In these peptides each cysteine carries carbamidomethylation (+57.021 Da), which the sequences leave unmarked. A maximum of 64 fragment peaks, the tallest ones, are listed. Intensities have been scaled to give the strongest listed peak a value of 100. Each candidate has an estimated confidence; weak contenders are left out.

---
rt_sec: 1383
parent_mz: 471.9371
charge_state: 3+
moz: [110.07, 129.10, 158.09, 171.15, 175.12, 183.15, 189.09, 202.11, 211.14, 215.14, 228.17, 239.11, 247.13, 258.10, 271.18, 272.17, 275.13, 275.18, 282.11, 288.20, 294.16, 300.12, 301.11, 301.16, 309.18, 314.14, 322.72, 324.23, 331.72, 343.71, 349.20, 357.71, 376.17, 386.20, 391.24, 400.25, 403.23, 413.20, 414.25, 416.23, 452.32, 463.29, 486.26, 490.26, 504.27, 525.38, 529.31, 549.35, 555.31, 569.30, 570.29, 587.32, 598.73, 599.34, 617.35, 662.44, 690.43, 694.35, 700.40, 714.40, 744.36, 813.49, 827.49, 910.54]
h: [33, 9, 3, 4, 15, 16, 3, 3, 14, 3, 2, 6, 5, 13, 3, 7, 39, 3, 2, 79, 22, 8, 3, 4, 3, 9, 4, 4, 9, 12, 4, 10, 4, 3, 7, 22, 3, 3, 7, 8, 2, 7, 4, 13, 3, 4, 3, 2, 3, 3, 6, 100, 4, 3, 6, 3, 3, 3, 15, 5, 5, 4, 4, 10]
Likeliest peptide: HHTKPLLPSDLR (high, 99%)
Formula: C63H104N20O17; Monoisotopic mass: 1412.7888 Da; Share of listed intensity explained: 72%; Protein: Gigaxonin (GAN, Q9H2C0); Protein positions: 555-566; Taxon: Homo sapiens; Neutral mass: 1412.789 Da; Stretches of unproven order: none
Interpreted peaks:
mz,ion
110.07,imm(H)
158.09,y1-17
175.12,y1
183.15,int. PL-28
211.14,int. PL
239.11,int. HT
247.13,a2
271.18,y2-17
275.13,b2
282.11,int. PSD-18
288.20,y2
294.16,y5(2+)
300.12,int. PSD
301.16,b5(2+)
324.23,int. PLL
357.71,b6(2+)
376.17,b3
386.20,y3-17
403.23,y3
413.20,int. LPSD
414.25,b7(2+)
452.32,int. KPLL
486.26,b4-18
490.26,y4
504.27,b4
569.30,y5-18
570.29,y5-17
587.32,y5
700.40,y6
714.40,b6
813.49,y7
827.49,b7
910.54,y8

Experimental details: This one is from Homo sapiens. Fragmentation | HCD.